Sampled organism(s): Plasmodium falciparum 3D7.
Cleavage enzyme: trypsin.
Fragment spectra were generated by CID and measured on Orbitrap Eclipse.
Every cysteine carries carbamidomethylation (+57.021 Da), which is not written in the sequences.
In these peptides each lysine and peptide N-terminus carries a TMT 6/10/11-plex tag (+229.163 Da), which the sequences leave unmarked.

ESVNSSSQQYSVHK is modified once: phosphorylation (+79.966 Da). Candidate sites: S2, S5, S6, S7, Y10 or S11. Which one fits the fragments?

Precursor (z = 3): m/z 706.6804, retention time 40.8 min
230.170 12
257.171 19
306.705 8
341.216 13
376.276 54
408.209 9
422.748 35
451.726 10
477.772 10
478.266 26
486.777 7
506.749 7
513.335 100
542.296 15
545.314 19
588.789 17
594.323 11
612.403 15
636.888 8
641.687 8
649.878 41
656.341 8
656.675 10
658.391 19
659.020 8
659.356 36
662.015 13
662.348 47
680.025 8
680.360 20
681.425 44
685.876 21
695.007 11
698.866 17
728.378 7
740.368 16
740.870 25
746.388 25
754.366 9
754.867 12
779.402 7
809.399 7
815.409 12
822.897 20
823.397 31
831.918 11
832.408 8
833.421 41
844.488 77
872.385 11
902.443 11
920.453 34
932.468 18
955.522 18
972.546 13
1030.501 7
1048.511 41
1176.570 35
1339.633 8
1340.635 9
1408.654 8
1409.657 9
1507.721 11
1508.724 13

It sits on S11: ESVNSSSQQYS[Phospho]VHK. y4 at 779.402 and b10 at 1339.633 will fit S11 but will not fit Y10. b7 at 920.453, b8 at 1048.511 and b9 at 1176.570 can be matched with the modification on S11, but not with it on S7. S11, not S6, is consistent with b6 at 833.421, b8 at 1048.511 and b9 at 1176.570.

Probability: 99%
Annotation:
  376.28 y1
  513.34 y2
  257.17 y2++
  612.40 y3
  306.71 y3++
  779.40 y4
  545.31 b3
  659.36 b4
  746.39 b5
  833.42 b6
  920.45 b7
  1048.51 b8
  1176.57 b9
  1339.63 b10
  681.43 y4-H3PO4
  341.22 y4-H3PO4++
  844.49 y5-H3PO4
  422.75 y5-H3PO4++
  972.55 y6-H3PO4
  486.78 y6-H3PO4++
  594.32 y8-H3PO4++
  728.38 b5-H2O
  815.41 b6-H2O
  902.44 b7-H2O
  1030.50 b8-H2O
  1408.65 b11-H3PO4
  1507.72 b12-H3PO4
  822.90 b13-H3PO4++
  230.17 intact tag
  823.40 b13-H3PO4++ M+1
  1340.64 b10 M+1
  1409.66 b11-H3PO4 M+1
  1508.72 b12-H3PO4 M+1